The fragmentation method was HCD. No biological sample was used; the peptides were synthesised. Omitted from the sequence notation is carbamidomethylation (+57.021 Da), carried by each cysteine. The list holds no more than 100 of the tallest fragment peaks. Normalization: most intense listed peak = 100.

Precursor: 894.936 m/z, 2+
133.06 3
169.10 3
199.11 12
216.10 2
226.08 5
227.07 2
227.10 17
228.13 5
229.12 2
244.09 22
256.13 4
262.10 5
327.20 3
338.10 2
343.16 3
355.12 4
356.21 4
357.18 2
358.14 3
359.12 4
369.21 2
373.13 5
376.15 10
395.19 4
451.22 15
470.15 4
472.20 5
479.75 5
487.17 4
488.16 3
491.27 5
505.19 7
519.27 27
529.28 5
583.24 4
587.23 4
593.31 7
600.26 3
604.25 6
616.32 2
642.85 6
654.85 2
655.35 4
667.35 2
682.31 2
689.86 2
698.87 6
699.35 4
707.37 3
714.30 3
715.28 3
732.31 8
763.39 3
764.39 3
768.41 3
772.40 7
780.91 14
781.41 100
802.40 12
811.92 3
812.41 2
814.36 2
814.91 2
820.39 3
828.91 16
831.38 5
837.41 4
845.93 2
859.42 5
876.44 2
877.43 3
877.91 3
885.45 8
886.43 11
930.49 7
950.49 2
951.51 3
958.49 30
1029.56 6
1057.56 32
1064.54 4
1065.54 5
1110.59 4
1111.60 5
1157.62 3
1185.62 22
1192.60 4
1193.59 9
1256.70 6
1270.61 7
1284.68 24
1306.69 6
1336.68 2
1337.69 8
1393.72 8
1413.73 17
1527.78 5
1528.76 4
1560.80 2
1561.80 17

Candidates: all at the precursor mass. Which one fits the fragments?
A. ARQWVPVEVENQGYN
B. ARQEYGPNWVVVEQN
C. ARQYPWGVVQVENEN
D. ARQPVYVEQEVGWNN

ARQYPWGVVQVENEN, option C. Matched ions (b and y): 5 for A, 6 for B, 26 for C and 4 for D.

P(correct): 99%
Assignments: 133.06 -> y1, 228.13 -> internal VQ, 229.12 -> internal VE, 244.09 -> y2-H2O, 262.10 -> y2, 343.16 -> internal VEN, 355.12 -> internal ENE-H2O, 356.21 -> b3, 357.18 -> internal QVE, 358.14 -> y3-H2O, 359.12 -> y3-NH3, 373.13 -> internal ENE, 376.15 -> y3, 472.20 -> internal VENE, 479.75 -> b8++, 487.17 -> y4-H2O, 488.16 -> y4-NH3, 491.27 -> a4, 505.19 -> y4, 519.27 -> b4, 529.28 -> b9++, 587.23 -> y5-NH3, 593.31 -> b10++, 604.25 -> y5, 616.32 -> b5, 642.85 -> b11++, 667.35 -> internal PWGVVQ, 707.37 -> b12++, 714.30 -> y6-H2O, 732.31 -> y6, 764.39 -> b13++, 802.40 -> b6, 814.36 -> y7-NH3, 820.39 -> b14-NH3++, 828.91 -> b14++, 831.38 -> y7, 859.42 -> b7, 886.43 -> prec-NH3++, 930.49 -> a8, 958.49 -> b8, 1029.56 -> a9, 1057.56 -> b9, 1157.62 -> a10, 1185.62 -> b10, 1256.70 -> a11, 1270.61 -> y11, 1284.68 -> b11, 1413.73 -> b12, 1527.78 -> b13